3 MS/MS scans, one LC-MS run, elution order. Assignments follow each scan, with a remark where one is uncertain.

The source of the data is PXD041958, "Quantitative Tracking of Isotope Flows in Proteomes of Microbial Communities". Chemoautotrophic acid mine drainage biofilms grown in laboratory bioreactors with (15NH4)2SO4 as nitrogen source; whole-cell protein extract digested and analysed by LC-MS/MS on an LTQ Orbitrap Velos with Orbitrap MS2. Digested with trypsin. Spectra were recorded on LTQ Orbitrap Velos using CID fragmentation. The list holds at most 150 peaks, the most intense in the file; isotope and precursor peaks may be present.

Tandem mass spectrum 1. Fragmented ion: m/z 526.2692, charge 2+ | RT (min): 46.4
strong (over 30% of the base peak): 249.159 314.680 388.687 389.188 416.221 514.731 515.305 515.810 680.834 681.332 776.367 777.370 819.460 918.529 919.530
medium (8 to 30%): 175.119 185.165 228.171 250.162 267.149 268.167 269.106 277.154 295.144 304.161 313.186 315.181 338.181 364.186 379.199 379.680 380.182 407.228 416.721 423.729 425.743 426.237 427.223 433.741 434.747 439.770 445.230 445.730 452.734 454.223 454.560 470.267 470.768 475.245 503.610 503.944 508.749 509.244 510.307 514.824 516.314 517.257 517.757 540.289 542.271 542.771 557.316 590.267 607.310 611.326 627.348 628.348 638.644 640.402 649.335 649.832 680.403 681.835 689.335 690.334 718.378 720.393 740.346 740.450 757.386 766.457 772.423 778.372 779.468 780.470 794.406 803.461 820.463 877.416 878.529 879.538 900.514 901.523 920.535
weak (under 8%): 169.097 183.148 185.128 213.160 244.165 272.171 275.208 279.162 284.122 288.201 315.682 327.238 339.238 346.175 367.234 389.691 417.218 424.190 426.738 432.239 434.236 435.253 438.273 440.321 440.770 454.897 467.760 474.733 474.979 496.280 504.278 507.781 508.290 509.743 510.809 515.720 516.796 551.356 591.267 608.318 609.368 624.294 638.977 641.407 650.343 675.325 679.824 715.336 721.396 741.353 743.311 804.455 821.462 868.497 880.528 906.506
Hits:
#1 FFEAPRER, probability 75%
Peaks accounted for: {"175.12": "y1", "304.16": "y2", "557.32": "y4", "279.16": "y4++", "314.68": "y5++", "757.39": "y6", "379.20": "y6++", "452.73": "y7++", "295.14": "b2", "424.19": "b3", "877.42": "b7", "540.29": "y4-NH3", "611.33": "y5-NH3", "267.15": "a2", "517.26": "p-H2O++", "517.76": "p-NH3++", "315.18": "y5++ isotope", "315.68": "y5++ 2nd isotope"}

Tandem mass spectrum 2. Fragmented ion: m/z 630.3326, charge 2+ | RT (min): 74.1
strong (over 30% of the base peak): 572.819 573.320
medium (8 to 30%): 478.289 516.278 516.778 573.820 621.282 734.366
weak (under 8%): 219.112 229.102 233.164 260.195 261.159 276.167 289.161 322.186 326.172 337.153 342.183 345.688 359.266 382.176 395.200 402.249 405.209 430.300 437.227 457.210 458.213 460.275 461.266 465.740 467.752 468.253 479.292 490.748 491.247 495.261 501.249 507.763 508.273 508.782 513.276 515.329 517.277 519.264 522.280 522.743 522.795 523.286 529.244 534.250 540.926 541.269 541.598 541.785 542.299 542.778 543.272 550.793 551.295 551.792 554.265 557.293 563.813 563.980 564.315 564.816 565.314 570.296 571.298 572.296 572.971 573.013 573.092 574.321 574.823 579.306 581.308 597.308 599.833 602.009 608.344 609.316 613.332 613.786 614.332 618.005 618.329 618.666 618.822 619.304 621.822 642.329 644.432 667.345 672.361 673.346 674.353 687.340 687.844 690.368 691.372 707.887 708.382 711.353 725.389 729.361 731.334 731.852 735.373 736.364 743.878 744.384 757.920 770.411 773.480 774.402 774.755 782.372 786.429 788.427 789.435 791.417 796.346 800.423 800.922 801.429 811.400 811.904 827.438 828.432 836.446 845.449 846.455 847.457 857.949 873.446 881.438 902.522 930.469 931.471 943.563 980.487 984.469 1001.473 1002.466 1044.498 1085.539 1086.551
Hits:
#1 DLPMIPDRFR, probability 95%
Bond coverage: 9 of 9
Peaks accounted for: {"322.19": "y2", "478.29": "y3", "690.37": "y5", "345.69": "y5++", "467.75": "y7++", "516.28": "y8++", "572.82": "y9++", "326.17": "b3", "457.21": "b4", "570.30": "b5", "667.35": "b6", "782.37": "b7", "1085.54": "b9", "543.27": "b9++", "460.28": "y3-H2O", "461.27": "y3-NH3", "672.36": "y5-H2O", "673.35": "y5-NH3", "786.43": "y6-NH3", "507.76": "y8-NH3++", "563.81": "y9-H2O++", "542.30": "a5", "621.82": "p-NH3++", "229.10": "internal PM", "342.18": "internal LPM", "554.27": "internal PMIPD", "458.21": "b4 isotope", "468.25": "y7++ isotope", "479.29": "y3 isotope", "516.78": "y8++ isotope", "517.28": "y8++ 2nd isotope", "564.32": "y9-H2O++ isotope", "564.82": "y9-H2O++ 2nd isotope", "565.31": "y9-H2O++ 3rd isotope", "571.30": "b5 isotope", "572.30": "b5 2nd isotope", "674.35": "y5-NH3 isotope", "691.37": "y5 isotope", "1086.55": "b9 isotope"}

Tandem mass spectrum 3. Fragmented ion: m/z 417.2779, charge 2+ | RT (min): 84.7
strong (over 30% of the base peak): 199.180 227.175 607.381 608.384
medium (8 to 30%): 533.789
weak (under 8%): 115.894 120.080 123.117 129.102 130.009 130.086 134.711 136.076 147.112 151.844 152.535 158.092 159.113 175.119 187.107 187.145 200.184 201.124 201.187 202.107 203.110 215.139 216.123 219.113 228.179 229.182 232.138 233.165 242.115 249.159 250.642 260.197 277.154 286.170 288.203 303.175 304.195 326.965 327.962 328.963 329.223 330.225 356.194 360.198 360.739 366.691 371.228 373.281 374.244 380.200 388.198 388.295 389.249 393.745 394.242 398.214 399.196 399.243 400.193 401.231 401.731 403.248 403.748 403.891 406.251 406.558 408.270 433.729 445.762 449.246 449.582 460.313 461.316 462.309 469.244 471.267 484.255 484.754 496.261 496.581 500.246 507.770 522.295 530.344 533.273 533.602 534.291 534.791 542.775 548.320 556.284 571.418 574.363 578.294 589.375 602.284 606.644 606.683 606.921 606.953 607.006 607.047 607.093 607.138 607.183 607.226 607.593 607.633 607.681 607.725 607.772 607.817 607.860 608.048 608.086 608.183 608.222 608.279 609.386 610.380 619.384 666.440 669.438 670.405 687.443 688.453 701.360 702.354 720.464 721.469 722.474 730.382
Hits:
#1 ILFSLLK, probability 70%
Peaks accounted for: {"147.11": "y1", "260.20": "y2", "373.28": "y3", "460.31": "y4", "607.38": "y5", "304.20": "y5++", "720.46": "y6", "360.74": "y6++", "227.18": "b2", "374.24": "b3", "574.36": "b5", "687.44": "b6", "129.10": "y1-H2O", "130.09": "y1-NH3", "589.38": "y5-H2O", "669.44": "b6-H2O", "199.18": "a2", "408.27": "p-H2O++", "201.12": "internal SL", "120.08": "immonium F", "200.18": "a2 isotope", "201.19": "a2 2nd isotope", "228.18": "b2 isotope", "229.18": "b2 2nd isotope", "461.32": "y4 isotope", "688.45": "b6 isotope", "721.47": "y6 isotope", "722.47": "y6 2nd isotope"}